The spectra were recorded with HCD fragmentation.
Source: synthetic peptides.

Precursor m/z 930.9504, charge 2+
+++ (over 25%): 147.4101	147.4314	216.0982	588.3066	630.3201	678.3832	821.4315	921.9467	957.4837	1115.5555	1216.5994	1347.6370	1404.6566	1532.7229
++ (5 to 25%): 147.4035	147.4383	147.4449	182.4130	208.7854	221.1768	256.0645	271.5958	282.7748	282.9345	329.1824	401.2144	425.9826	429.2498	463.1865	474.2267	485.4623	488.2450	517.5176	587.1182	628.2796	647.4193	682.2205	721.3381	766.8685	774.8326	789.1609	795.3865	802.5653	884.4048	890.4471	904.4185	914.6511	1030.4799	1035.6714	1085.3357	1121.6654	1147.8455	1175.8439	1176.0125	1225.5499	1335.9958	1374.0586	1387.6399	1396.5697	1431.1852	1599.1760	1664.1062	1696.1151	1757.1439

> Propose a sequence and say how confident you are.
TNIQGMTGTPMVAASPER
Match probability: 0.99

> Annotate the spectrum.
  216.0982 b(2)
  329.1824 b(3)
  401.2144 y(3)
  488.2450 y(4)
  628.2796 b(6)-NH3
  630.3201 y(6)
  766.8685 y(15) 2+
  904.4185 b(9)
  921.9467 prec-H2O 2+
  957.4837 y(9)
  1115.5555 y(11)
  1216.5994 y(12)
  1347.6370 y(13)
  1387.6399 y(14)-NH3
  1404.6566 y(14)
  1532.7229 y(15)

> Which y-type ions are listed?
y3, y4, y6, y9, y11, y12, y13, y14 and y15.

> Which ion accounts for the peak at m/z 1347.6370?
m/z: 1347.6370 | Ion: y(13) | Description: the last 13 residues (MTGTPMVAASPER), charge 1+